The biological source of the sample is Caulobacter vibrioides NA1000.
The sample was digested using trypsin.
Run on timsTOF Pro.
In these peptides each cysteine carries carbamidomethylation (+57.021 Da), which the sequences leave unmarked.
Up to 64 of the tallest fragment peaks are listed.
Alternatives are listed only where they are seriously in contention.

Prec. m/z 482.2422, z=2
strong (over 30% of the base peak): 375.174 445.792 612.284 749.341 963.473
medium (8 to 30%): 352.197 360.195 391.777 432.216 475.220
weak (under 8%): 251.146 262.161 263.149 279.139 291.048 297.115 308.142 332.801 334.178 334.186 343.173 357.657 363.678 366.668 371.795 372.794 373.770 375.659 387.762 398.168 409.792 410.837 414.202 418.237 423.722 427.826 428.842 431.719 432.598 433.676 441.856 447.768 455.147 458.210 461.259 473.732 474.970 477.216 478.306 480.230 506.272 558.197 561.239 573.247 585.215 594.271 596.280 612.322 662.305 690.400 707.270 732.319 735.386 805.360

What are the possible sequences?
TLHHDGAGR (prob. 0.99)

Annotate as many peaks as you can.
360.20 y4
475.22 y5 +D
612.28 y6 +H
749.34 y7 +H
375.17 y7++
431.72 y8++ +L
352.20 b3 +TLH
366.67 b7++
343.17 y4-NH3
594.27 y6-H2O
732.32 y7-NH3
334.19 b3-H2O
473.73 parent-NH3++
963.47 parent

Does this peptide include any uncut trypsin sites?
None were missed.

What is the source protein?
Small ribosomal subunit protein uS5 (rpsE, B8H4F1), residues 101 to 109.